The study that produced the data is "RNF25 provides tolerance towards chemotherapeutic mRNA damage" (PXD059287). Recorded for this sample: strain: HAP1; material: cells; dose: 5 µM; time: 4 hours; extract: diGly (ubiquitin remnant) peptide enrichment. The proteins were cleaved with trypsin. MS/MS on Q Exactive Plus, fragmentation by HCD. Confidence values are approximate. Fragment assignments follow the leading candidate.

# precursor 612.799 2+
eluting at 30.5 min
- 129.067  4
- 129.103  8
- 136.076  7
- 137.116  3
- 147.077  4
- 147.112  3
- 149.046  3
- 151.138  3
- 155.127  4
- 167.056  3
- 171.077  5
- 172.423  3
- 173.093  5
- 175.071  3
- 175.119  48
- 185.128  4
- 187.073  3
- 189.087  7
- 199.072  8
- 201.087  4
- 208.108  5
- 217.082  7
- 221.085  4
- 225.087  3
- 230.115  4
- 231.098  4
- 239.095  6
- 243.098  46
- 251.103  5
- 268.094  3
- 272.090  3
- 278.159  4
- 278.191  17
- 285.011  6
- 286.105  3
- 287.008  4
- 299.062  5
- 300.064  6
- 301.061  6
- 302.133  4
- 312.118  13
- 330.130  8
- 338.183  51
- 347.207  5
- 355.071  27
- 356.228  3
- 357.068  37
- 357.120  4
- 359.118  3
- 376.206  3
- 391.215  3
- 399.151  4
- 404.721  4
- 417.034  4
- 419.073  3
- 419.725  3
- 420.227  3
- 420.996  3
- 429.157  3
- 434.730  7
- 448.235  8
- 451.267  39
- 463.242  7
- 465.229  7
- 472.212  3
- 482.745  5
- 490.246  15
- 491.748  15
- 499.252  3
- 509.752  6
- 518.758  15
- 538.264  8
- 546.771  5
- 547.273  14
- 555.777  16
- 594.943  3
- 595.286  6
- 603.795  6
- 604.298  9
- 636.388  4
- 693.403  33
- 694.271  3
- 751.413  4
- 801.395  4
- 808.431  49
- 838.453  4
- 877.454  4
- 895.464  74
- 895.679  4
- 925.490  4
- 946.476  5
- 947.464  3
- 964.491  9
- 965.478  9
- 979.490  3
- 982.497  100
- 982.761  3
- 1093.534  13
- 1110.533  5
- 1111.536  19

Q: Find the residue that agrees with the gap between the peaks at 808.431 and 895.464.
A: The interval measures 87.033 and matches serine (S), residue mass 87.032.

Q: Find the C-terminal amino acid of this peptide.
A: Arginine, R.

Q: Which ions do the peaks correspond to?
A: 982.497 = y7, 895.464 = y6, 338.183 = y2, 808.431 = y5, 175.119 = y1, 243.098 = b2, 451.267 = y3, 693.403 = y4, 1111.536 = y8, 491.748 = y7++, 547.273 = y8-H2O++, 312.118 = b3-H2O, 1093.534 = y8-H2O, 964.491 = y7-H2O, 604.298 = precursor-H2O++ isotope, 965.478 = y7-NH3, 448.235 = y6++, 199.072 = int ES-H2O, 330.130 = b3, 189.087 = int ES-CO, 217.082 = int ES, 136.076 = imm. Y, 603.795 = precursor-H2O++, 347.207 = y4++, 482.745 = y7-H2O++, 404.721 = y5++, 147.077 = int SS-CO, 399.151 = b4-H2O, 302.133 = a3, 877.454 = y6-H2O, 175.071 = int SS, 356.228 = int K[GG]L, 225.087 = b2-H2O

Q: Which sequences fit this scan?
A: [Acetyl]-AESSDK[GG]LYR (confidence 0.99)

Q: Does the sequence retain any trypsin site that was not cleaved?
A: Missed sites: 0.

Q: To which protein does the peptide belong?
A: Poly [ADP-ribose] polymerase 1 (PARP1, P09874), residues 2 to 10.

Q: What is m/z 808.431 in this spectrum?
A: That peak, m/z 808.431, is y5: the last 5 residues (DKLYR), charge 1+.